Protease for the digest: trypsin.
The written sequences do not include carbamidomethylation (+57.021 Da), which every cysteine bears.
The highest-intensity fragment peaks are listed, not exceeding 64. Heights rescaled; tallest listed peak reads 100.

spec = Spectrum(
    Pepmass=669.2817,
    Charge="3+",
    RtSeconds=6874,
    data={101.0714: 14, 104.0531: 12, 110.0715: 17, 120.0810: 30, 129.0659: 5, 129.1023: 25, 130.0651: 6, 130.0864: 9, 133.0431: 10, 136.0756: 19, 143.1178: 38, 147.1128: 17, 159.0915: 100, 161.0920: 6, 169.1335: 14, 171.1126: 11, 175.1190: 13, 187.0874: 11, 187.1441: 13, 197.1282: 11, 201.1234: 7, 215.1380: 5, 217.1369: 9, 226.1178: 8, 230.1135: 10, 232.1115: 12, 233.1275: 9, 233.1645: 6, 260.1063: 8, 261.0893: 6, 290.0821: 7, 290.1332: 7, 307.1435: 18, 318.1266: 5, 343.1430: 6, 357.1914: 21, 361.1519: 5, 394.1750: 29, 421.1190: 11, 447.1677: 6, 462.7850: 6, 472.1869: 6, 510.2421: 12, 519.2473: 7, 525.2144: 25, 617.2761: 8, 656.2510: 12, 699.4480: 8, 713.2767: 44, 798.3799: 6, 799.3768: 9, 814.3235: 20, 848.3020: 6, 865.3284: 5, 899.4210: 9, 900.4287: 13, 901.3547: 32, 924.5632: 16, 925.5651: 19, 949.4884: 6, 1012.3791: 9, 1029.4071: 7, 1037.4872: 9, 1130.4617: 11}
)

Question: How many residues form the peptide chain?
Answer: The peptide has 17 residues.

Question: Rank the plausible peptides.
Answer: GLWMECVTQSTGMMSCK
Reliability: 99%
Competing matches: nothing close

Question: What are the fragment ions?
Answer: 147.1128 is y1; 307.1435 is y2; 394.1750 is y3; 525.2144 is y4; 656.2510 is y5; 713.2767 is y6; 814.3235 is y7; 901.3547 is y8; 1029.4071 is y9; 1130.4617 is y10; 171.1126 is b2; 357.1914 is b3; 617.2761 is b5; 129.1023 is y1-18; 130.0864 is y1-17; 1012.3791 is y9-17; 143.1178 is a2; 201.1234 is VT internal; 230.1135 is TQ internal; 232.1115 is CV-28 internal; 260.1063 is CV internal; 261.0893 is ME internal; 290.0821 is EC internal; 290.1332 is WM-28 internal; 318.1266 is WM internal; 343.1430 is CVT-18 internal; 361.1519 is CVT internal; 421.1190 is MEC internal; 447.1677 is WME internal; 101.0714 is immonium Q; 104.0531 is immonium M; 133.0431 is immonium C(cam); 159.0915 is immonium W

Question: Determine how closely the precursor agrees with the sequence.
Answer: Theoretical m/z 669.2818; mass error -0.2 ppm.

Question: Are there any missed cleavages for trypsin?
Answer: No missed cleavages.

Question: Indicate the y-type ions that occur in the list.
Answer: y1, y2, y3, y4, y5, y6, y7, y8, y9 and y10.

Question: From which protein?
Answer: Claudin-7 (Cldn7, Q9Z261), residues 49 to 65.